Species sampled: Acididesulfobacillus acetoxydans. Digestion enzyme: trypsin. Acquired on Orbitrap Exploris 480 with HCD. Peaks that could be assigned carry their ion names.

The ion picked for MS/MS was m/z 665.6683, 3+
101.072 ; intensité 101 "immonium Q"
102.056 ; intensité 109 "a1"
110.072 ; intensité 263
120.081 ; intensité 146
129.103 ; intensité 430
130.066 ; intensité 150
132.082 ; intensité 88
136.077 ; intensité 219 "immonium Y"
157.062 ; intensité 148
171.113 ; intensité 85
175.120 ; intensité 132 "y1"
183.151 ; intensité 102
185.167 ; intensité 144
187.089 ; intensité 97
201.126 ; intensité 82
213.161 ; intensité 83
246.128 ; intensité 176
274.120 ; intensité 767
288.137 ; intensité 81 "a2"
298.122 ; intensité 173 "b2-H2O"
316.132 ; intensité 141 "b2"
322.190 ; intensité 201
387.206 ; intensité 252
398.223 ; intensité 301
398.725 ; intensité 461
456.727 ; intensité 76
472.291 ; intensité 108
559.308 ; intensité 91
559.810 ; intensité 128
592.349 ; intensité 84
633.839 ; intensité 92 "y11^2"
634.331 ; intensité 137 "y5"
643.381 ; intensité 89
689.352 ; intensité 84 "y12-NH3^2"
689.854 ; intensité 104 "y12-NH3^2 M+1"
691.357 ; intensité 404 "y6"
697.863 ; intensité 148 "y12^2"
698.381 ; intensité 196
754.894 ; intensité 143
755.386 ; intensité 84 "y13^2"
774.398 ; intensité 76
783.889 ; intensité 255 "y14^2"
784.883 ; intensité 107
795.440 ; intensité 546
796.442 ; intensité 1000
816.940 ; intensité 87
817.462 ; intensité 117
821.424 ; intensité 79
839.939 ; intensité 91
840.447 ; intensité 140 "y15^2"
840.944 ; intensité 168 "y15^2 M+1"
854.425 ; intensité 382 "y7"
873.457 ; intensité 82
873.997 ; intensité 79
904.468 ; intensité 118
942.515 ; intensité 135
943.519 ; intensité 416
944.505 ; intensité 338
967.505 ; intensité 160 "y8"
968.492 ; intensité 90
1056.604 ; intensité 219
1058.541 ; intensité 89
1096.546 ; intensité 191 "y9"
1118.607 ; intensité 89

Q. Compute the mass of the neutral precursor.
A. From (m/z − 1.00728) × 3 we get 1993.983 Da.

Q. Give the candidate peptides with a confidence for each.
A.
  EWLGDQGLEIYGAMEKR | 0.99
Apparently also in the isolation window: SWIFPPEPSLR (2+, m/z 664.86): b2 274.120, b3 387.206, y4 472.291, y7 795.440, y8 942.515